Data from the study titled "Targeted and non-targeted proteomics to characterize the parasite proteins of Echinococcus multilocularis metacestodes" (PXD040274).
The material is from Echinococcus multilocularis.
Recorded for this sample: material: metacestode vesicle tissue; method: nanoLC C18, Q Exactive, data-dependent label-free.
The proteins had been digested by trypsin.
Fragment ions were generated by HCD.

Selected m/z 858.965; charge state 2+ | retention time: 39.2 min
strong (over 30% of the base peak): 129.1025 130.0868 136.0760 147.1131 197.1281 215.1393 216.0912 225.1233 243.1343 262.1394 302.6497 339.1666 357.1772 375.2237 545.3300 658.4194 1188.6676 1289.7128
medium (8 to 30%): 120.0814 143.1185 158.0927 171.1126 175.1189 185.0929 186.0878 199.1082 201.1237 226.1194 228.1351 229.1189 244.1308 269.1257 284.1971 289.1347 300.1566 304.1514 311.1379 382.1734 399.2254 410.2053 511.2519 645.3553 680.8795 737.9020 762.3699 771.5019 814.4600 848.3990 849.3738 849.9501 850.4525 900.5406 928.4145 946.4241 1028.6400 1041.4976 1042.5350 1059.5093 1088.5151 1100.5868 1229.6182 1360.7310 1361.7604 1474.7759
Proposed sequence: ELNATC(+57.02)KEILGLLDK (prob. 0.99)
Chemical formula: C74H129N19O25S
Calculated monoisotopic mass: 1715.9128 Da
Bond coverage: 13 of 14
Protein match: 14-3-3 protein (EmuJ_001192500, A0A068Y0R4)
Protein positions: 92-106
Species: Echinococcus multilocularis
Observed mass: 1715.915 Da
Order taken from the database: E1-L2
Peak assignments:
147.1131 → y1
262.1394 → y2
375.2237 → y3
545.3300 → y5
658.4194 → y6
771.5019 → y7
900.5406 → y8
1028.6400 → y9
1188.6676 → y10
1289.7128 → y11
645.3553 → y11^2
680.8795 → y12^2
737.9020 → y13^2
243.1343 → b2
357.1772 → b3
946.4241 → b8
1059.5093 → b9
1229.6182 → b11
129.1025 → y1-H2O
130.0868 → y1-NH3
244.1308 → y2-H2O
225.1233 → b2-H2O
339.1666 → b3-H2O
410.2053 → b4-H2O
511.2519 → b5-H2O
928.4145 → b8-H2O
1041.4976 → b9-H2O
215.1393 → a2
849.9501 → precursor-H2O^2
850.4525 → precursor-NH3^2
143.1185 → int. LG-CO
158.0927 → int. NA-CO
171.1126 → int. LG
186.0878 → int. NA
201.1237 → int. LD-CO
228.1351 → int. LN
229.1189 → int. LD
284.1971 → int. ILG
289.1347 → int. C(+57.02)K
399.2254 → int. GLLD